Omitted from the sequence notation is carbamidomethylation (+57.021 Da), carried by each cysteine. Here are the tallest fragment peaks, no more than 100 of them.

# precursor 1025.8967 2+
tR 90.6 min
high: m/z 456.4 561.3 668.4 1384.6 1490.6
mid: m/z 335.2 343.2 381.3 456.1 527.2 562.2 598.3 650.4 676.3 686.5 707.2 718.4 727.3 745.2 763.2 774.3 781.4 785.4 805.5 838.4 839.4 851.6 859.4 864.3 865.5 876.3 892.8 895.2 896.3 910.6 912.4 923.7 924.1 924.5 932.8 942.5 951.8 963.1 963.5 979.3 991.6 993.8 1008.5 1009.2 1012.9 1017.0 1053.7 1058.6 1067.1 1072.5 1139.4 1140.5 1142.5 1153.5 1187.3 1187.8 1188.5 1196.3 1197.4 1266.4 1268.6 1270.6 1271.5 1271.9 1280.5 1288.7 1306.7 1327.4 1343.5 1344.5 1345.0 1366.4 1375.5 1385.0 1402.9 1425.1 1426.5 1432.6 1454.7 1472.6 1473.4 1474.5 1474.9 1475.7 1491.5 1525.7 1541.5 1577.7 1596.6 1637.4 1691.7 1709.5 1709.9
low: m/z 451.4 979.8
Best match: SVLNYMM[Oxidation]GCDTSDPECR, 0.65; else SVLNYM[Oxidation]MGCDTSDPECR, 0.35
Too few site-determining ions to place the modification firmly.
From protein: Uncharacterized protein (AB1Y20_017598, A0AB34JKP4); Residues: 30-46; Protein's organism: Prymnesium parvum; Precursor neutral mass: 2049.779 Da
Annotation for the leading candidate:
* 335.2 = y2
* 561.3 = y4
* 676.3 = y5
* 763.2 = y6
* 864.3 = y7
* 979.3 = y8
* 1139.4 = y9
* 1196.3 = y10
* 1343.5 = y11
* 1474.5 = y12
* 876.3 = y14^2+
* 932.8 = y15^2+
* 912.4 = b8
* 1072.5 = b9
* 1187.3 = b10
* 1375.5 = b12
* 1490.6 = b13
* 745.2 = y6-H2O
* 838.4 = b7-NH3
* 1270.6 = b11-H2O
* 1271.5 = b11-NH3
* 1472.6 = b13-H2O
* 1017.0 = precursor-H2O^2+
* 562.2 = y4 M+1
* 1140.5 = y9 M+1
* 1197.4 = y10 M+1
* 1344.5 = y11 M+1
* 1473.4 = b13-H2O M+1
* 1491.5 = b13 M+1

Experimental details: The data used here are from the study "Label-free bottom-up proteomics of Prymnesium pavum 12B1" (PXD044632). The biological source of the sample is Prymnesium parvum. Sample conditions: strain: 12B1; material: lyophilized cell pellet; extract: tryptic peptides (urea/SDS lysate). Proteins were digested with trypsin. Which instrument and fragmentation? Orbitrap Fusion and CID. The fragment scans are low resolution (about ±0.5 m/z).